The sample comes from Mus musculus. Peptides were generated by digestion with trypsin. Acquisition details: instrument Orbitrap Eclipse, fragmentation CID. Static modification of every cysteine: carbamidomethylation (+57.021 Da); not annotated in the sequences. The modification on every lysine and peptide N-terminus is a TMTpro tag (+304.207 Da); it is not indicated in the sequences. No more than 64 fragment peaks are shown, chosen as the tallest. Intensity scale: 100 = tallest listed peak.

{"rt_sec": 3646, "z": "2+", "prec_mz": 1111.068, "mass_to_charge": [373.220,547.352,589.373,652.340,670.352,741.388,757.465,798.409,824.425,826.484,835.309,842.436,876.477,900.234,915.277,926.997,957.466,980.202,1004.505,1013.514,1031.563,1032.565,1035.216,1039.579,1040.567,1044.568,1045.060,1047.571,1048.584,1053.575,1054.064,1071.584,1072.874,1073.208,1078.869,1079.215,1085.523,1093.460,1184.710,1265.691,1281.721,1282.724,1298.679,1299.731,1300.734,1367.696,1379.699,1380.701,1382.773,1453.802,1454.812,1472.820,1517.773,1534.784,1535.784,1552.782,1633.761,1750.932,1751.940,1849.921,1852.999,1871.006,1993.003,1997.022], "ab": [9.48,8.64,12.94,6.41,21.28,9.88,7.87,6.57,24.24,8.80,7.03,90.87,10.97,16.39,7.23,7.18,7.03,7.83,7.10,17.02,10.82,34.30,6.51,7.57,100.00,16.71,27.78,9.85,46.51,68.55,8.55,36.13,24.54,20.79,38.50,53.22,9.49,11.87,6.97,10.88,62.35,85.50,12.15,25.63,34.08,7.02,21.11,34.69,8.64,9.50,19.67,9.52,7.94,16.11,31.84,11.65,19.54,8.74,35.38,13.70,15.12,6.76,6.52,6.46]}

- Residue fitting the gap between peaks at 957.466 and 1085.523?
  Taking the difference yields 128.057, in agreement with glutamine (Q), residue mass 128.059.

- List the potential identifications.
  #1 QRPAS(+79.97)LVQDTAPAETPR (99%)

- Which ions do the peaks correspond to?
  842.436	y8
1282.724	b9-H3PO4 iso1
1281.721	b9-H3PO4
1380.701	b9 iso1
824.425	y8-H2O
670.352	y6
1379.699	b9
589.373	b2
741.388	y7
1453.802	b11-H3PO4
1085.523	y10
373.220	y3
826.484	b5-H3PO4
1750.932	b14-H3PO4
1382.773	b10-H3PO4
757.465	b4
957.466	y9
652.340	y6-H2O

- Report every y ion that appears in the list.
  y3, y6, y7, y8, y9 and y10.

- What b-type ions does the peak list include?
  b2, b4 and b9.

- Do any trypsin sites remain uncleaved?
  The peptide contains none.

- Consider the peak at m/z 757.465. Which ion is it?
  Ion: b4. m/z: 757.465. Corresponds to the first 4 residues (QRPA), charge 1+.